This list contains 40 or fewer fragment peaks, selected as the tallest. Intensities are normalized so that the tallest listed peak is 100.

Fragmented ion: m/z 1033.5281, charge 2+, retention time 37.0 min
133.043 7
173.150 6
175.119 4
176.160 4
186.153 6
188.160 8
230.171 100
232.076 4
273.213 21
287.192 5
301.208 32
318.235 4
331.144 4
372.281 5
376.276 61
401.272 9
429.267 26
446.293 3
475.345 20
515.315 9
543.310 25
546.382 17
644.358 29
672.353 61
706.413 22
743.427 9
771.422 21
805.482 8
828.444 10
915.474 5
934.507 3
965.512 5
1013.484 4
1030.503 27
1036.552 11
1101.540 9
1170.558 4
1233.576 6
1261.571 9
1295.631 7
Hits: {"[TMT6plex]-AQNEVGSDAC[Carbamidomethyl]VC[Carbamidomethyl]AVK[TMT6plex]": "99%"}
Modified residues: a TMT 6/10/11-plex tag on the N-terminus, carbamidomethylation on C10, carbamidomethylation on C12 and a TMT 6/10/11-plex tag on K15
Elemental formula: C79[13C]8H146N22[15N]2O29S2
Intensity explained: 92%
Bond coverage: 14 of 14
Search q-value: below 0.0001
From protein: Titin (Ttn, A2ASS6)
Location: 6479-6493
Protein's organism: Mus musculus
Annotation: intact tag = 230.17, y1 = 376.28, b4 = 672.35, b1 = 301.21, a4 = 644.36, b8 = 1030.50, b2 = 429.27, b3 = 543.31, y4 = 706.41, b5 = 771.42, a1 = 273.21, y2 = 475.35, y3 = 546.38, y7 = 1036.55, b6 = 828.44, a3 = 515.32, a5 = 743.43, b9 = 1101.54, b10 = 1261.57, a2 = 401.27, y5 = 805.48, y10 = 1295.63, immonium C(cam) = 133.04, a10 = 1233.58, b7 = 915.47, y6 = 965.51, b8-NH3 = 1013.48, internal AC[Carbamidomethyl]V = 331.14, internal AC[Carbamidomethyl] = 232.08

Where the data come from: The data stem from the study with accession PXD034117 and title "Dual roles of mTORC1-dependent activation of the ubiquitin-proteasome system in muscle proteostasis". The sample material stems from Mus musculus. Sample conditions: material: skeletal muscle. Enzyme used for proteolysis: trypsin. MS used: Q Exactive HF.